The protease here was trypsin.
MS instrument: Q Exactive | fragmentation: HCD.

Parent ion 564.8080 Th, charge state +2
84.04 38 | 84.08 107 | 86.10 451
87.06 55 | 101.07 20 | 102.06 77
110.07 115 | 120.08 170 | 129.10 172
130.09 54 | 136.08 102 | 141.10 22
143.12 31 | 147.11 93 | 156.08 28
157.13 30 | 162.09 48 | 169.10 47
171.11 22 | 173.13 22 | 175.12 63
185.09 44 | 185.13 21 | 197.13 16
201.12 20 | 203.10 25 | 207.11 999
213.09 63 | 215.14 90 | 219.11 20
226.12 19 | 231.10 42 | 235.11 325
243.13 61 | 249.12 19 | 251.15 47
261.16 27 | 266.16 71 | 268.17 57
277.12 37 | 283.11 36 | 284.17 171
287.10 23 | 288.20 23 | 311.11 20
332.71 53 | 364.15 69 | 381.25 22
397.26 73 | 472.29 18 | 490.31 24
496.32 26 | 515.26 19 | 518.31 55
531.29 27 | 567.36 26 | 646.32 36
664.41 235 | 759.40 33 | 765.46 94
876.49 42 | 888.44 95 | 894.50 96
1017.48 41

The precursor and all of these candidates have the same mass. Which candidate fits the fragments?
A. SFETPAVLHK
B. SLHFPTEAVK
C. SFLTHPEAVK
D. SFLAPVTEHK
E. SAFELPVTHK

SFETPAVLHK, choice A. Matched b and y ion counts: 11 for A, 2 for B, 3 for C, 4 for D and 2 for E.

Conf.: firm
Matched peaks: 84.04: imm. E-H2O; 84.08: imm. K-NH3; 86.10: imm. L/I; 102.06: imm. E; 110.07: imm. H; 120.08: imm. F; 129.10: y1-H2O+; 130.09: y1-NH3+; 141.10: internal-PA-CO; 143.12: internal-AV-CO; 147.11: y1+; 169.10: internal-PA; 171.11: internal-AV; 203.10: internal-ET-CO; 207.11: a2+; 213.09: internal-ET-H2O; 231.10: internal-ET; 235.11: b2+; 249.12: internal-FE-CO; 251.15: internal-LH; 266.16: y2-H2O+; 268.17: internal-PAV; 277.12: internal-FE; 284.17: y2+; 332.71: y6++; 364.15: b3+; 381.25: internal-PAVL; 397.26: y3+; 496.32: y4+; 518.31: internal-PAVLH; 567.36: y5+; 664.41: y6+; 765.46: y7+; 876.49: y8-H2O+; 894.50: y8+